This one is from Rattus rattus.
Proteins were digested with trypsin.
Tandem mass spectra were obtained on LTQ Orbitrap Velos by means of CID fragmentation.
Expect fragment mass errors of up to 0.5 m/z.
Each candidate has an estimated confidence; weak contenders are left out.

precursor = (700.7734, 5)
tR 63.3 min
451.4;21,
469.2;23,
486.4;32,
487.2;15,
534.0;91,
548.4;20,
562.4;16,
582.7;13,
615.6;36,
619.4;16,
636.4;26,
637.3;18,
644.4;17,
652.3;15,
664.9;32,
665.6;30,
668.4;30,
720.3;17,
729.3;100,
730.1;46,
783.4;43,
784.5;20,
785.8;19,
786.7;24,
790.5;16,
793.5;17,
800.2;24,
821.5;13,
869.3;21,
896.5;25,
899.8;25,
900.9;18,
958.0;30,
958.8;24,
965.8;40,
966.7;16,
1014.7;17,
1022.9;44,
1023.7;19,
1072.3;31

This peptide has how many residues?
Peptide length = 21 residues.

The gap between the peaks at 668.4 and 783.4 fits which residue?
Difference 115.0, in line with aspartate (D) (residue mass 115.0).

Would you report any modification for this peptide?
Affirmative: an iTRAQ 8-plex tag on the N-terminus, an iTRAQ 8-plex tag on K3, an iTRAQ 8-plex tag on K14 and carbamidomethylation on C18.

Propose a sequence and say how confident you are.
{"[iTRAQ8plex]-SIK[iTRAQ8plex]EYQVEDDNLEK[iTRAQ8plex]LDGC[Carbamidomethyl]IYR": "99%"}

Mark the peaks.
{"451.4": "y3 +IYR", "668.4": "y5 +GC[Carbamidomethyl]", "783.4": "y6 +D", "896.5": "y7 +L", "664.9": "y8²⁺ +K[iTRAQ8plex]", "958.0": "y13²⁺", "1022.9": "y14²⁺ +E", "1072.3": "y15²⁺ +V", "534.0": "b4²⁺", "615.6": "b5²⁺ +Y", "729.3": "b7²⁺ +QV", "793.5": "b8²⁺ +E", "965.8": "b11²⁺ +DDN", "784.5": "y6 iso1"}

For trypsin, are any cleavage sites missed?
Cleavage was missed after K3 and K14, for a total of 2.